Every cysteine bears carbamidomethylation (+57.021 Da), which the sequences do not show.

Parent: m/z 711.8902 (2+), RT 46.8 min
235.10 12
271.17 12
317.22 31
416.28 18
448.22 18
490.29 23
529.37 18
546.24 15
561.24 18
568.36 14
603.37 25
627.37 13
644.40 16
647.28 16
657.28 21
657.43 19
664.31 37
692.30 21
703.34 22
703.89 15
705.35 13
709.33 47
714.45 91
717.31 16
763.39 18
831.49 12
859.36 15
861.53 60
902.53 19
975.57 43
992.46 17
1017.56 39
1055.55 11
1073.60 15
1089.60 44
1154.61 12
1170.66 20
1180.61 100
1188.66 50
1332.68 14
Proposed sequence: SFVNNFGQIVLGK [99%]
PTMs: none; Mass error: -0.6 ppm; Matched intensity: 44%; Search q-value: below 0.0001; Taxon: Flavobacterium johnsoniae; Neutral mass: 1421.766 Da
Labelled peaks: 317.22: y3, 416.28: y4, 448.22: b4, 529.37: y5, 657.43: y6, 692.30: b6-NH3, 709.33: b6, 714.45: y7, 861.53: y8, 975.57: y9, 1089.60: y10, 1188.66: y11

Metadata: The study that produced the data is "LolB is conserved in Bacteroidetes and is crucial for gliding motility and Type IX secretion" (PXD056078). Sampled organism(s): Flavobacterium johnsoniae. Enzyme used for proteolysis: trypsin. MS used: timsTOF Pro.